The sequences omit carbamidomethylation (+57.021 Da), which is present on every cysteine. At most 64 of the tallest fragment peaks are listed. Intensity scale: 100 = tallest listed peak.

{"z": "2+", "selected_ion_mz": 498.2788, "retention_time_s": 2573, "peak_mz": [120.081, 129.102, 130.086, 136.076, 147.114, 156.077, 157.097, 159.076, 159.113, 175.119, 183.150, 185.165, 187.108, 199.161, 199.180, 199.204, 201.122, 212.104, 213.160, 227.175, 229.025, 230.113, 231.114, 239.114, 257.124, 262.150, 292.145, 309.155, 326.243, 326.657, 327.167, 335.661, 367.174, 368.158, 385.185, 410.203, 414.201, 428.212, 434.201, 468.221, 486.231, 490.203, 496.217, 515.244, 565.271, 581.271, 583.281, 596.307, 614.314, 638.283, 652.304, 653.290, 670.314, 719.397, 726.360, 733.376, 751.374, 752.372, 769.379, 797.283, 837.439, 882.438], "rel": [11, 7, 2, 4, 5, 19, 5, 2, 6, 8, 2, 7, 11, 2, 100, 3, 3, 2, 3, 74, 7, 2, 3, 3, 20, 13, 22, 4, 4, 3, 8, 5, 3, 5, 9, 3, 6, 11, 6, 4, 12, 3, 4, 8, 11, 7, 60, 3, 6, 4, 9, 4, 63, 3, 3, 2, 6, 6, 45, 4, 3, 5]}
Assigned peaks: 156.077 is y(1), 159.113 is internal VS-CO, 185.165 is internal LV-CO, 187.108 is internal VS, 199.180 is a(2), 212.104 is internal TQ-H2O, 213.160 is internal LV, 227.175 is b(2), 230.113 is internal TQ, 239.114 is y(2)-H2O, 257.124 is y(2), 292.145 is y(5)²⁺, 309.155 is internal PTQ-H2O, 326.243 is b(3), 326.657 is y(6)-H2O²⁺, 327.167 is internal PTQ, 335.661 is y(6)²⁺, 367.174 is y(3)-H2O, 368.158 is y(3)-NH3, 385.185 is y(3), 414.201 is internal SPTQ, 428.212 is internal PTQT, 468.221 is y(4)-H2O, 486.231 is y(4), 565.271 is y(5)-H2O, 583.281 is y(5), 652.304 is y(6)-H2O, 653.290 is y(6)-NH3, 670.314 is y(6), 751.374 is y(7)-H2O, 769.379 is y(7)
Putative peptide: LLVSPTQTH
Conf.: 0.99
Calculated monoisotopic mass: 994.5447 Da | Error: -1.7 ppm | Bonds covered: 7 of 8 | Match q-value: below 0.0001 | From protein: Protein piccolo (PCLO, Q9Y6V0)

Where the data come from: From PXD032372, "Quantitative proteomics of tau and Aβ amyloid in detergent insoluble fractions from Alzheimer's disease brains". Sample organism: Homo sapiens. 1% sarkosyl extraction of frontal cortex, 100,000g pellet, trypsin or Lys-N digestion, stable isotope labelled standards, label-free LC-MS/MS on Orbitrap. Experimental condition: material: frontal cortex; clinical group: Alzheimer's disease. Digestion of the proteins employed trypsin. Spectra were acquired by HCD fragmentation; the instrument was Orbitrap Eclipse.